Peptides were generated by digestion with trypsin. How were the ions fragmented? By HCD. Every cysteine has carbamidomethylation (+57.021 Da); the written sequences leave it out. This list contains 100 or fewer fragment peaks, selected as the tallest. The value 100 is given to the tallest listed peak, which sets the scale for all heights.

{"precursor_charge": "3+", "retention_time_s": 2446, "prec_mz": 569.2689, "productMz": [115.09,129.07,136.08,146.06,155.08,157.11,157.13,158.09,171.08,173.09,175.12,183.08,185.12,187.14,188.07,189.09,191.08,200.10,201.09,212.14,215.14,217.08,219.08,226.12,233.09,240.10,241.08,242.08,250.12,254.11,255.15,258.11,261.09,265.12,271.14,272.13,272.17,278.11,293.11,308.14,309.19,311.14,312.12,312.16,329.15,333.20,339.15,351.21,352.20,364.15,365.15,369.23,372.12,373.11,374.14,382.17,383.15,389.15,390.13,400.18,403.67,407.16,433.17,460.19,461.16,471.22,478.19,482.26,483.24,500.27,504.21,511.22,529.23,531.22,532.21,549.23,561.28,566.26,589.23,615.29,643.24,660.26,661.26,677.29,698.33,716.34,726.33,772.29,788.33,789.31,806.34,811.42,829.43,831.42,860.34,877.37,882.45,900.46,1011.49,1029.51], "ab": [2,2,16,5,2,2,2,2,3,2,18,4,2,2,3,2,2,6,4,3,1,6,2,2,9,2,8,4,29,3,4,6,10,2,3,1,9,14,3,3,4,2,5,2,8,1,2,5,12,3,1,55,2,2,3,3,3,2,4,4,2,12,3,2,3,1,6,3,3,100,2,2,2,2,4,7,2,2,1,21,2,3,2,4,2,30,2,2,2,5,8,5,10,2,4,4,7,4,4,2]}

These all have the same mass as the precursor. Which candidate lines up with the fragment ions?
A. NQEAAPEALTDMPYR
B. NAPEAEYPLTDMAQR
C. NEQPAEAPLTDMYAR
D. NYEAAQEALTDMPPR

D: NYEAAQEALTDMPPR. Matched b and y ion counts: 1 for A, 1 for B, 1 for C and 17 for D.

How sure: very high, 99%
Peak identities: 136.08 is immonium Y | 157.11 is y1-H2O | 158.09 is y1-NH3 | 173.09 is internal EA-CO | 175.12 is y1 | 183.08 is internal EA-H2O | 185.12 is y3 2+ | 187.14 is internal LT-CO | 189.09 is internal TD-CO | 200.10 is internal AQ | 201.09 is internal EA | 215.14 is internal LT | 217.08 is internal TD | 240.10 is internal QE-H2O | 250.12 is a2 | 254.11 is internal EAA-H2O | 255.15 is y2-NH3 | 258.11 is internal QE | 261.09 is b2-NH3 | 265.12 is internal YE-CO | 271.14 is internal AAQ | 272.13 is internal EAA | 272.17 is y2 | 278.11 is b2 | 293.11 is internal YE | 311.14 is internal AQE-H2O | 329.15 is internal AQE | 351.21 is y3-H2O | 352.20 is y3-NH3 | 364.15 is internal YEA | 369.23 is y3 | 389.15 is b3-H2O | 390.13 is b3-NH3 | 400.18 is internal EAAQ | 407.16 is b3 | 460.19 is b4-H2O | 461.16 is b4-NH3 | 478.19 is b4 | 482.26 is y4-H2O | 483.24 is y4-NH3 | 500.27 is y4 | 531.22 is b5-H2O | 532.21 is b5-NH3 | 549.23 is b5 | 615.29 is y5 | 660.26 is b6-NH3 | 677.29 is b6 | 698.33 is y6-H2O | 716.34 is y6 | 788.33 is b7-H2O | 789.31 is b7-NH3 | 806.34 is b7 | 811.42 is y7-H2O | 829.43 is y7 | 860.34 is b8-NH3 | 877.37 is b8 | 882.45 is y8-H2O | 900.46 is y8 | 1011.49 is y9-H2O | 1029.51 is y9